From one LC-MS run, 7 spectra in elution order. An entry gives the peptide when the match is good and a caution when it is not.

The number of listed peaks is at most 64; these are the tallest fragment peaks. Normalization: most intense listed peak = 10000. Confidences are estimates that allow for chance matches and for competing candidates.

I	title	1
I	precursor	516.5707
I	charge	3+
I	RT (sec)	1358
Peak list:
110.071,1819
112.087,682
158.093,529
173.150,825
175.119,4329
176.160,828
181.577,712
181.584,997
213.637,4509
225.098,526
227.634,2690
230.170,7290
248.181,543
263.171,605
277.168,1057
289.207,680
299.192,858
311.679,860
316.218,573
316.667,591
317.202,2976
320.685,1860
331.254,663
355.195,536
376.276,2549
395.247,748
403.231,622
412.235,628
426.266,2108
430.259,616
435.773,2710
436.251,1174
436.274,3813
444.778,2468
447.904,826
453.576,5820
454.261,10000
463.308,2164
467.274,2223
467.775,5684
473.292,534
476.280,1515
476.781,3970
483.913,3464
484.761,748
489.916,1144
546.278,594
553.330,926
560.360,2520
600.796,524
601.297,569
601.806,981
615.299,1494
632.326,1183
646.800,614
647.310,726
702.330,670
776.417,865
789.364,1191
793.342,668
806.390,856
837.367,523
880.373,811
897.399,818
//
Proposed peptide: (tmt)-SHVSS(ph)C(cam)SYRR
Certainty: 45%
Next best: (tmt)-SHVS(ph)SC(cam)SYRR (30%); (tmt)-SHVSSC(cam)S(ph)YRR (20%)
Same sequence; the site is what is uncertain.
Assigned peaks under the best match: 454.261 [b2], 230.170 [cleaved tag], 175.119 [y1], 483.913 [precursor-H3PO4+++], 317.202 [b1], 227.634 [b2++], 426.266 [a2], 320.685 [b4++], 110.071 [immonium H], 436.251 [b2-H2O], 277.168 [b3++], 553.330 [b3], 311.679 [b4-H2O++], 897.399 [y7-H3PO4], 112.087 [immonium R-NH3], 289.207 [a1], 355.195 [b5-H3PO4++], 158.093 [y1-NH3]

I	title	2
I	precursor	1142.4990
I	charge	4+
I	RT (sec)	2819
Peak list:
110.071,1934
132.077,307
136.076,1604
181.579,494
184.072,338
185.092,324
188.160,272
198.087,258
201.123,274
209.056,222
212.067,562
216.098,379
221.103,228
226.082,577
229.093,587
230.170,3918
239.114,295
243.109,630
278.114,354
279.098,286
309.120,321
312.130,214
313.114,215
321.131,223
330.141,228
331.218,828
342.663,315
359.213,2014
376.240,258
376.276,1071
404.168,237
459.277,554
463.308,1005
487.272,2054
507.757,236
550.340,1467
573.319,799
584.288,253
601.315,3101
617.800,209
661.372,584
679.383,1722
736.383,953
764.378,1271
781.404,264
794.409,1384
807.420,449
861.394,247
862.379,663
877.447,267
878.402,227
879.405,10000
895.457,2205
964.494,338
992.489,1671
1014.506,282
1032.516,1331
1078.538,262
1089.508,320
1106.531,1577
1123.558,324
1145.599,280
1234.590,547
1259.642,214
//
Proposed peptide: (tmt)-EQNYDINQTTNNNTYNNQTS(ph)NHM(ox)NENLHTDESSK(tmt)
Certainty: 25%
Next best: (tmt)-EQNYDINQTT(ph)NNNTYNNQTSNHM(ox)NENLHTDESSK(tmt) (20%); (tmt)-EQNYDINQT(ph)TNNNTYNNQTSNHM(ox)NENLHTDESSK(tmt) (15%); (tmt)-EQNYDINQTTNNNT(ph)YNNQTSNHM(ox)NENLHTDESSK(tmt) (15%); none of these (25%)
Same sequence; the site is what is uncertain.
Assigned peaks under the best match: 879.405 [b5], 230.170 [cleaved tag], 601.315 [b3], 895.457 [y6], 487.272 [b2], 359.213 [b1], 110.071 [immonium H], 679.383 [y4], 992.489 [b6], 136.076 [immonium Y], 1106.531 [b7], 550.340 [y3], 794.409 [y5], 1032.516 [y7], 764.378 [b4], 376.276 [y1], 463.308 [y2], 736.383 [a4], 331.218 [a1], 573.319 [a3], 862.379 [b5-NH3], 243.109 [internal QN], 229.093 [internal NN], 661.372 [y4-H2O], 459.277 [a2], 1234.590 [b8], 216.098 [internal TN], 278.114 [internal NY], 964.494 [a6], 1089.508 [b7-NH3], 239.114 [internal HT], 279.098 [internal YD], 1014.506 [y7-H2O], 1145.599 [y8], 877.447 [y6-H2O], 1078.538 [a7], 198.087 [internal TN-H2O], 584.288 [b3-NH3], 861.394 [b5-H2O], 507.757 [y7-H2O++], 330.141 [internal TNN], 221.103 [internal HT-H2O], 312.130 [internal TNN-H2O], 1259.642 [y9]

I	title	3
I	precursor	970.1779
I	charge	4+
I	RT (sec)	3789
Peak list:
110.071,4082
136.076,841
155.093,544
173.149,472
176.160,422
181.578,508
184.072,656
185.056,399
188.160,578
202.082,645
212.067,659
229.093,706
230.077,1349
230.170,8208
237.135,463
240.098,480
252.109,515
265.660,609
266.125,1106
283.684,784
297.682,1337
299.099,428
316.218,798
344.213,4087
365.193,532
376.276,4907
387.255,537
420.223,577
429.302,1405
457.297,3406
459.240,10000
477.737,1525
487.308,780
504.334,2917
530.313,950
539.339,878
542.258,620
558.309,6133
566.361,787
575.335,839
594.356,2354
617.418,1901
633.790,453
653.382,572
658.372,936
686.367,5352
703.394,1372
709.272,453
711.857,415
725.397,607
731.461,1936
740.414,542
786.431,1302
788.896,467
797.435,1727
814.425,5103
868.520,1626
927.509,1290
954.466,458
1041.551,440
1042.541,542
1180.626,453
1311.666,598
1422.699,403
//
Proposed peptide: (tmt)-NIHMNDENS(ph)LM(ox)DNDGERNNSNNNIGSNYK(tmt)
Certainty: 85%
Next best: none of these (15%)
Formula: C146[13C]8H244N47[15N]2O62PS2
Mass error: -0.2 ppm
Explained intensity: 41%
Assigned peaks: 230.170 [cleaved tag], 376.276 [y1], 344.213 [b1], 110.071 [immonium H], 457.297 [b2], 594.356 [b3], 797.435 [y5], 477.737 [b6++], 429.302 [a2], 297.682 [b3++], 539.339 [y2], 136.076 [immonium Y], 316.218 [a1], 566.361 [a3], 542.258 [b7++], 725.397 [b4], 420.223 [b5++], 653.382 [y3], 740.414 [y4], 954.466 [b6], 633.790 [b9-H3PO4++]

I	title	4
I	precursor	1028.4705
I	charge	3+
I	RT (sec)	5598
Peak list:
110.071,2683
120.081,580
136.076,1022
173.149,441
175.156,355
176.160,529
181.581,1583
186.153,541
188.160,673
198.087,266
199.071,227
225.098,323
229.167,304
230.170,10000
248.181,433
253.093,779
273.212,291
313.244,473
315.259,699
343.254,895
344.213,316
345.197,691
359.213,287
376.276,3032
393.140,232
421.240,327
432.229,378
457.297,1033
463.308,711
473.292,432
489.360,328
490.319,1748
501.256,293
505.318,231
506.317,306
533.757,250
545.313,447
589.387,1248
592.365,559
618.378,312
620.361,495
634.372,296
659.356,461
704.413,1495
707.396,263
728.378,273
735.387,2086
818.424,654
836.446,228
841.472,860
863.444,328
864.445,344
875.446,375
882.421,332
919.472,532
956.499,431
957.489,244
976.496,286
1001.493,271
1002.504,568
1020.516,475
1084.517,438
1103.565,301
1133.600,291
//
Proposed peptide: (tmt)-LNYDM(ox)TTITEET(ph)NEFDHDVNK(tmt)
Certainty: 40%
Next best: (tmt)-LNYDM(ox)TTIT(ph)EETNEFDHDVNK(tmt) (35%); (tmt)-LNYDM(ox)T(ph)TITEETNEFDHDVNK(tmt) (15%); (tmt)-LNYDM(ox)TT(ph)ITEETNEFDHDVNK(tmt) (10%)
Same sequence; the site is what is uncertain.
Assigned peaks under the best match: 230.170 [cleaved tag], 376.276 [y1], 110.071 [immonium H], 735.387 [b4], 490.319 [y2], 704.413 [y4], 589.387 [y3], 457.297 [b2], 136.076 [immonium Y], 343.254 [b1], 841.472 [y5], 253.093 [internal DH], 315.259 [a1], 818.424 [b5-CH4SO], 120.081 [immonium F], 592.365 [a3], 919.472 [b6-CH4SO], 620.361 [b3], 1020.516 [b7-CH4SO], 1084.517 [b7], 473.292 [y2-NH3], 956.499 [y6], 882.421 [b5], 421.240 [y5++], 225.098 [internal DH-CO], 1103.565 [y7], 1133.600 [b8-CH4SO], 707.396 [a4], 393.140 [internal NYD]

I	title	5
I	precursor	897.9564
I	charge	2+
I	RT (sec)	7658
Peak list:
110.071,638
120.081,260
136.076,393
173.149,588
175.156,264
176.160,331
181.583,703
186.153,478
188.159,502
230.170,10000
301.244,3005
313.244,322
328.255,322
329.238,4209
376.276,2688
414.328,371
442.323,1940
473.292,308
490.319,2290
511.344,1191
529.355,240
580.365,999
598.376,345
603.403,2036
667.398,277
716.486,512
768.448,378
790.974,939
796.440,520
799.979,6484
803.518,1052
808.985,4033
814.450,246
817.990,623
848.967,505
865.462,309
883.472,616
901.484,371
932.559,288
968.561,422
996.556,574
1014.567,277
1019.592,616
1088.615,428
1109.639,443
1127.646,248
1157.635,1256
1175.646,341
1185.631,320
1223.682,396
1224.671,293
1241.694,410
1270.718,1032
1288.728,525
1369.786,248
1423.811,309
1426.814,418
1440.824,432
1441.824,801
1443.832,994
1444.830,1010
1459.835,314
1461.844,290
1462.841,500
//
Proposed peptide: (tmt)-VLS(ph)S(ph)SESILNK(tmt)
Certainty: 45%
Next best: (tmt)-VLS(ph)SS(ph)ESILNK(tmt) (35%); (tmt)-VLSS(ph)S(ph)ESILNK(tmt) (10%)
Same sequence; the site is what is uncertain.
Assigned peaks under the best match: 230.170 [cleaved tag], 329.238 [b1], 301.244 [a1], 376.276 [y1], 490.319 [y2], 603.403 [y3], 442.323 [b2], 511.344 [b3-H3PO4], 803.518 [y5], 1019.592 [y7], 716.486 [y4], 848.967 [precursor-H3PO4++], 1088.615 [y8-H3PO4], 414.328 [a2], 473.292 [y2-NH3], 932.559 [y6]

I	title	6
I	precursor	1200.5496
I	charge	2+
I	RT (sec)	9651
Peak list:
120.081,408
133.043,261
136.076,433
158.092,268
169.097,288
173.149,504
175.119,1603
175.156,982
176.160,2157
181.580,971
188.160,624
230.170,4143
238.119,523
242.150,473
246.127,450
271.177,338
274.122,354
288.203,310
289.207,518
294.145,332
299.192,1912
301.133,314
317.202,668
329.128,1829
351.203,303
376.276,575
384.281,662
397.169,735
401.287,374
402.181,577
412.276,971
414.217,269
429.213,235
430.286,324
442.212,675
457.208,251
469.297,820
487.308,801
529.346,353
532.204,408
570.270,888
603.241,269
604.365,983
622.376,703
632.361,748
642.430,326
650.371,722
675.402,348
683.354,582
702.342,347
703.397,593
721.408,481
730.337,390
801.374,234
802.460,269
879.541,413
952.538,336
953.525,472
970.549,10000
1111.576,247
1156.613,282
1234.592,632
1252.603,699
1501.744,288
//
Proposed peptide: (tmt)-S(ph)LGYAFS(ph)EADPAC(cam)IQLIR
Certainty: 99%
Next best: none close
Formula: C97[13C]4H161N24[15N]O36P2S
Mass error: +0.4 ppm
Explained intensity: 62%
Assigned peaks: 970.549 [y8], 230.170 [cleaved tag], 329.128 [internal PAC(cam)], 175.119 [y1], 412.276 [b2-H3PO4], 570.270 [internal PAC(cam)IQ], 469.297 [b3-H3PO4], 632.361 [b4-H3PO4], 397.169 [b1], 442.212 [internal PAC(cam)I], 703.397 [b5-H3PO4], 683.354 [internal PAC(cam)IQL], 402.181 [internal C(cam)IQ], 242.150 [internal IQ], 953.525 [y8-NH3], 246.127 [internal C(cam)I-CO], 136.076 [immonium Y], 120.081 [immonium F], 730.337 [b4], 401.287 [y3], 274.122 [internal C(cam)I], 529.346 [y4], 702.342 [a4], 271.177 [y2-NH3], 642.430 [y5], 288.203 [y2], 1501.744 [y13-H3PO4], 169.097 [internal PA], 1156.613 [y10], 802.460 [y6], 158.092 [y1-NH3], 133.043 [immonium C(cam)], 801.374 [b5]

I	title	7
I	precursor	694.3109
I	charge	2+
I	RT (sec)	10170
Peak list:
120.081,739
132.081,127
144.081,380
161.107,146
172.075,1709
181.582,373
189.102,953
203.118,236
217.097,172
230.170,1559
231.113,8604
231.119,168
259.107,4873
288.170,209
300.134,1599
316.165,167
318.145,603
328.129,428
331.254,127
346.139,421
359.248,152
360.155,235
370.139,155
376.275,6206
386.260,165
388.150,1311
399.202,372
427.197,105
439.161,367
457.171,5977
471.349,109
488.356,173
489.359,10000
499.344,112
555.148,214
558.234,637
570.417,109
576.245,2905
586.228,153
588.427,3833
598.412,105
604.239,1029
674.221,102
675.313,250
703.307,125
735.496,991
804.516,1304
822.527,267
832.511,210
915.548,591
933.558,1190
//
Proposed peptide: (ac)-S(ph)FES(ph)FVLK(tmt)
Certainty: 99%
Next best: none close
Formula: C56[13C]4H93N10[15N]O22P2
Mass error: -0.3 ppm
Explained intensity: 52%
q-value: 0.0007
Assigned peaks: 489.359 [y2], 376.275 [y1], 259.107 [b2-H3PO4], 588.427 [y3], 230.170 [cleaved tag], 388.150 [b3-H3PO4], 804.516 [y5-H3PO4], 933.558 [y6-H3PO4], 735.496 [y4], 120.081 [immonium F], 555.148 [b4-H3PO4], 359.248 [y1-NH3], 570.417 [y3-H2O], 471.349 [y2-H2O]

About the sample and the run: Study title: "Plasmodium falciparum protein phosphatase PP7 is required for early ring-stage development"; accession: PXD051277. The sample was taken from Plasmodium falciparum 3D7. Saponin-lysed schizont pellets, urea lysis, LysC/trypsin digestion, TMT10plex labelling and pooling, SMOAC (TiO2 then Fe-NTA) phosphopeptide enrichment, basic reversed-phase fractionation; Orbitrap Eclipse with HCD MS2 or SPS-MS3 acquisition. Sample conditions: strain: 3D7 DiCre PP7-HA:loxP; material: schizonts (saponin-lysed parasite pellet); medium: RPMI 1640 with Albumax II in human erythrocytes; extract: SMOAC phosphopeptide enrichment, basic reversed-phase fractionation; tmt channels: vehicle (DMSO) vs rapamycin-induced PP7 disruption, 5 each; fraction: fraction 4. The peptides result from digestion with trypsin. Note that the data were acquired on Orbitrap Eclipse with HCD fragmentation.